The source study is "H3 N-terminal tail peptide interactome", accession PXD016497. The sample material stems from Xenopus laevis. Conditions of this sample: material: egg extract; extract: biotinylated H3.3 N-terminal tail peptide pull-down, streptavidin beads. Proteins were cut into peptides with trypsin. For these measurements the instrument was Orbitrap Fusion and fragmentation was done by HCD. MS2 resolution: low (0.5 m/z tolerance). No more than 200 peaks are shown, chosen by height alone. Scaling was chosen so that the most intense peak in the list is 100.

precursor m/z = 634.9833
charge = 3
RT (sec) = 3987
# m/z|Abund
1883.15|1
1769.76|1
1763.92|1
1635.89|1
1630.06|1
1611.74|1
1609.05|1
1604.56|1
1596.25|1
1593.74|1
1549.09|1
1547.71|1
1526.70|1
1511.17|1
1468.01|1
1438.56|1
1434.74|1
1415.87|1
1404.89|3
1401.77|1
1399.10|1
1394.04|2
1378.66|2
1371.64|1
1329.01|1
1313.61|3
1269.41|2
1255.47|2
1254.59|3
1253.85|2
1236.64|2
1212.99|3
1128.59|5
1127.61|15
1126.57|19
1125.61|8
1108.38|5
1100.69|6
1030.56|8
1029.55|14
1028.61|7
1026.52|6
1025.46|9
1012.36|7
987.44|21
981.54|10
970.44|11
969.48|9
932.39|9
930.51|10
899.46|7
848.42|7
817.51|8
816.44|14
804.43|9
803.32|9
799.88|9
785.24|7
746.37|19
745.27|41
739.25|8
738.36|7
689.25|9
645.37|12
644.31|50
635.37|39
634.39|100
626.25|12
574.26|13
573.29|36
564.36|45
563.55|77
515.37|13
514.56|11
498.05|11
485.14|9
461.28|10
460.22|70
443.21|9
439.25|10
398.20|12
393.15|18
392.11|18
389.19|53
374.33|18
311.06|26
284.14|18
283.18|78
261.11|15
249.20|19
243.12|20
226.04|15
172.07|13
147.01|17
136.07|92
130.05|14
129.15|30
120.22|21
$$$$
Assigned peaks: 147.01 = y1 | 389.19 = y4 | 460.22 = y5 | 573.29 = y6 | 644.31 = y7 | 745.27 = y8 | 816.44 = y9 | 930.51 = y10 | 987.44 = y11 | 1100.69 = y12 | 311.06 = b2 | 398.20 = b3 | 485.14 = b4 | 243.12 = b4++ | 689.25 = b6 | 803.32 = b7 | 129.15 = y1-H2O | 443.21 = y5-NH3 | 626.25 = y7-H2O | 969.48 = y11-H2O | 970.44 = y11-NH3 | 1254.59 = y14-NH3 | 785.24 = b7-H2O | 899.46 = b8-NH3 | 1313.61 = b13-NH3 | 283.18 = a2 | 136.07 = immonium Y | 461.28 = y5 13C | 574.26 = y6 13C | 645.37 = y7 13C | 746.37 = y8 13C | 817.51 = y9 13C | 1255.47 = y14-NH3 13C
Matches:
  YFSSFGNLGNATAIAGNAK [0.99]
Elemental formula: C85H127N23O27 | Error: +0.5 ppm | Backbone bonds with an ion: 14 of 18 | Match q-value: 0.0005 | Stretches of unproven order: Y1-F2, F5-G6, G16-A18